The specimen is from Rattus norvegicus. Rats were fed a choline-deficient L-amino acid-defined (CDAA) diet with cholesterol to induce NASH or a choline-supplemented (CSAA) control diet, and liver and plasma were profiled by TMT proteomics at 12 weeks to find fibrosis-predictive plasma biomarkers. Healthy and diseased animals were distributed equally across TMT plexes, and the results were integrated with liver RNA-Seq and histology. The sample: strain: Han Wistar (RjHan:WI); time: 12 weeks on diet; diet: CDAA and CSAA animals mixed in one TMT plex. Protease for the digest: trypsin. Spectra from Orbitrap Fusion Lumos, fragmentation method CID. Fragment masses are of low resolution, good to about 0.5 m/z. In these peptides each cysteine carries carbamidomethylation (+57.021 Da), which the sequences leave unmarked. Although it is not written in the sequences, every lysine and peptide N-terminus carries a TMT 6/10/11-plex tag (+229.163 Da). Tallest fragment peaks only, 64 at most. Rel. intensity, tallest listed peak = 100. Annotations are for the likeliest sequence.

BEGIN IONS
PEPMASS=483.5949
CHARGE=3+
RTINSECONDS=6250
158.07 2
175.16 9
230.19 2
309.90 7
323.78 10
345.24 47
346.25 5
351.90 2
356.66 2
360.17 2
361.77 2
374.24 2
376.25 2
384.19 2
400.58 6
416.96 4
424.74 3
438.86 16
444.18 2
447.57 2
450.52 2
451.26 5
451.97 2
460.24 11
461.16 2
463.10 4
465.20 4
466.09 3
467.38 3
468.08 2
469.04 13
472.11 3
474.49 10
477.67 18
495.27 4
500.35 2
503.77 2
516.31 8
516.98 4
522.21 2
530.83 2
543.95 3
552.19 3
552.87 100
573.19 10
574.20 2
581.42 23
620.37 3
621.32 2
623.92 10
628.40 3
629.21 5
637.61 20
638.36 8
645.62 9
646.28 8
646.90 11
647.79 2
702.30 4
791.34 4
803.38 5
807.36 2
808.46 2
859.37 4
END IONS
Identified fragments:
m/z 158.07: y1-NH3+
m/z 175.16: y1+
m/z 323.78: b3++
m/z 345.24: y3+
m/z 438.86: b5++
m/z 460.24: y4+
m/z 461.16: y4+ M+1
m/z 477.67: precursor-H2O+++
m/z 495.27: b6++
m/z 552.87: b7++
m/z 573.19: y5+
m/z 574.20: y5+ M+1
m/z 581.42: b8++
m/z 637.61: b9++
m/z 646.28: b3+
m/z 702.30: y6+
m/z 803.38: y7+
Rank 1: RMETELDGLR
Assignment confidence: 99%
Other candidates: none close
Modifications: only the fixed ones; Calculated monoisotopic mass: 1447.7656 Da; Error: -1.9 ppm; Explained intensity: 61%; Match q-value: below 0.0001; Protein: 3-hydroxyanthranilate 3,4-dioxygenase (Haao, P46953); Protein positions: 108-117; Species: Rattus norvegicus; Residues whose order the peaks leave open: R1-E3